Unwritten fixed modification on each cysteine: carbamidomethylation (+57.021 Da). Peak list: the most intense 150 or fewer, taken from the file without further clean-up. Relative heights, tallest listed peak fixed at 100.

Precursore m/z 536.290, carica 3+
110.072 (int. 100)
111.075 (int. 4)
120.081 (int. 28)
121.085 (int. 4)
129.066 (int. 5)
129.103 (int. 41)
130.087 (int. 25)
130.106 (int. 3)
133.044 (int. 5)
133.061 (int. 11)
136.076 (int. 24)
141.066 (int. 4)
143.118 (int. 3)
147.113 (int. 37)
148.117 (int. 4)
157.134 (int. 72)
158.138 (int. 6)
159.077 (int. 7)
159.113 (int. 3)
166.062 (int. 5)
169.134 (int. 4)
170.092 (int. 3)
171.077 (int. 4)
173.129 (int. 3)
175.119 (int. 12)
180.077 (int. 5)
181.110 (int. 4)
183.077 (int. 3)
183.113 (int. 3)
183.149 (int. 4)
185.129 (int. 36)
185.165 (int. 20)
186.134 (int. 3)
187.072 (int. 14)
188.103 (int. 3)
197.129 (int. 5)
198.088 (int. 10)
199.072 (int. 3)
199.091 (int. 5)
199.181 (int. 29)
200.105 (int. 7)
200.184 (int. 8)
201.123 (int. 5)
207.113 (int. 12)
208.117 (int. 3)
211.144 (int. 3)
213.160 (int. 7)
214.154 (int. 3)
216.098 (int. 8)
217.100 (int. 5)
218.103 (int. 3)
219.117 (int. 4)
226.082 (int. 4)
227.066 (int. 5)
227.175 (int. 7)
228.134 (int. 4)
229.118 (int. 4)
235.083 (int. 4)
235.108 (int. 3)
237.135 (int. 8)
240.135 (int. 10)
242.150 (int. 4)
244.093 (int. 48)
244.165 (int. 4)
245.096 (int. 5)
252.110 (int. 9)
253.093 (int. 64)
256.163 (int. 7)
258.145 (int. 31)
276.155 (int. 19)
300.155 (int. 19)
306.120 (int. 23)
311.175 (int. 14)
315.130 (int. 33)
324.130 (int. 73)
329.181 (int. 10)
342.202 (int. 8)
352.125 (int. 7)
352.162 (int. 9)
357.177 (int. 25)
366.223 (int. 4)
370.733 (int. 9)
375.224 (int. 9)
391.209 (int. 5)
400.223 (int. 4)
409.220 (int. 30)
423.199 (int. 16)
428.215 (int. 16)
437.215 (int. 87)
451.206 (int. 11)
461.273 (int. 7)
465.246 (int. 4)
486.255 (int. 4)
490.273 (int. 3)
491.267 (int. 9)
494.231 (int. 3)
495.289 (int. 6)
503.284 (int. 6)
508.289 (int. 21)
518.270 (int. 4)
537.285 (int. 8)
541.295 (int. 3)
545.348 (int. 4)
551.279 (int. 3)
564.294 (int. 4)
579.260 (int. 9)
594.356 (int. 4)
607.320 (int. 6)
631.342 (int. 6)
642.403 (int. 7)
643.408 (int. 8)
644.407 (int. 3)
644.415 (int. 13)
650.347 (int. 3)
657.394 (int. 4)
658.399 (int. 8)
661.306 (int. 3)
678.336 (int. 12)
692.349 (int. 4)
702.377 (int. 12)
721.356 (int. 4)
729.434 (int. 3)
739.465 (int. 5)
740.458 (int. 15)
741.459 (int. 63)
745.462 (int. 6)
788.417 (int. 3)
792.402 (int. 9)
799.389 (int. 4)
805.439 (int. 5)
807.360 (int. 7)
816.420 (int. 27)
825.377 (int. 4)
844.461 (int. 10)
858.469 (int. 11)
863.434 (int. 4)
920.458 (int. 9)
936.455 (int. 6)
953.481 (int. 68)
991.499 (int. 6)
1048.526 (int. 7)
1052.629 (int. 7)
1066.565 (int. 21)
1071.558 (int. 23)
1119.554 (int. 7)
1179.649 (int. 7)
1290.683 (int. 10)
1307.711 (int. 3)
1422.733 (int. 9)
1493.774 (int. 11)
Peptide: LADQLIHNAQQVEK
Reliability: near certain
Other possibilities: none
PTMs: none
Bonds covered: 13 of 13
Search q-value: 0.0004
Measured neutral mass: 1605.848 Da
Order taken from the database: none
Fragment annotation: 147.11 [y1]; 276.16 [y2]; 375.22 [y3]; 503.28 [y4]; 631.34 [y5]; 702.38 [y6]; 816.42 [y7]; 953.48 [y8]; 1066.57 [y9]; 1179.65 [y10]; 1307.71 [y11]; 1422.73 [y12]; 1493.77 [y13]; 185.13 [b2]; 300.16 [b3]; 428.22 [b4]; 541.30 [b5]; 129.10 [y1-H2O]; 130.09 [y1-NH3]; 258.15 [y2-H2O]; 486.26 [y4-NH3]; 799.39 [y7-NH3]; 936.46 [y8-NH3]; 1290.68 [y11-NH3]; 157.13 [a2]; 315.13 [int. ADQ]; 357.18 [int. DQL]; 451.21 [int. HNAQ]; 110.07 [immonium H]; 111.08 [immonium H+i]; 130.11 [y1-H2O+i]; 148.12 [y1+i]; 158.14 [a2+i]; 186.13 [b2+i]

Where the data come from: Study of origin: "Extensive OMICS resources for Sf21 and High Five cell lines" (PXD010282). Species in the dataset: Spodoptera frugiperda and Trichoplusia ni. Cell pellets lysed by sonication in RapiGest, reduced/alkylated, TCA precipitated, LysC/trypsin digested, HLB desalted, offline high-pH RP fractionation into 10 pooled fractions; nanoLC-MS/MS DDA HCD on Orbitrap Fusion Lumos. Digested with trypsin. Peaks come from MaxQuant's processed lists, in which most multiply charged fragments are given as 1+.